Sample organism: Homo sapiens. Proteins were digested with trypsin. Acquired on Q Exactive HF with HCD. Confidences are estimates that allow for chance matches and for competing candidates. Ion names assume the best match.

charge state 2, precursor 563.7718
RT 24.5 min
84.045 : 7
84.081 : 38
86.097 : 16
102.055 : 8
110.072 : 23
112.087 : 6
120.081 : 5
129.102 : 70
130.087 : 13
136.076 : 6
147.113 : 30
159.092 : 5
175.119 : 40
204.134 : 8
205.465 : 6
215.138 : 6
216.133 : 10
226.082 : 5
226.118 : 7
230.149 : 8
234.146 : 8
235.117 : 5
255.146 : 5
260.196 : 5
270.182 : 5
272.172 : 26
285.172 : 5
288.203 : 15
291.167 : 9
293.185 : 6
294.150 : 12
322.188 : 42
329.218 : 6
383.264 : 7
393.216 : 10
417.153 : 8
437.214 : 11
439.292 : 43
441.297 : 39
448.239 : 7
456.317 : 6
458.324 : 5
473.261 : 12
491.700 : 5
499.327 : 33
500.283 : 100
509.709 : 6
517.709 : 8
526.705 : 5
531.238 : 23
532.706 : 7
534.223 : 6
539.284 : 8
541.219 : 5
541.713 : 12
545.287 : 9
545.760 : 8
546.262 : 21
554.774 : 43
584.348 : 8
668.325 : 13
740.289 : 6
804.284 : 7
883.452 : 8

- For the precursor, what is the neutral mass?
  In daltons, 1125.529, from (m/z − 1.00728) × 2.

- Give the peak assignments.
  E-H2O immonium 84.045, K-NH3 immonium 84.081, a1 102.055, F immonium 120.081, y1-H2O 129.102, y1-NH3 130.087, y1 147.113, y2 204.134, b2-H2O 226.082, y3 291.167, y5 539.284, y6 668.325, y8 883.452

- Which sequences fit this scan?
  ENSKETFSGK
Probability: 0.99

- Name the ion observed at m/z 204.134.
  At m/z 204.134 the ion is y2, which denotes the last 2 residues (GK), charge 1+.

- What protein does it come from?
  Zinc finger MYM-type protein 4 (ZMYM4, Q5VZL5), residues 160 to 169.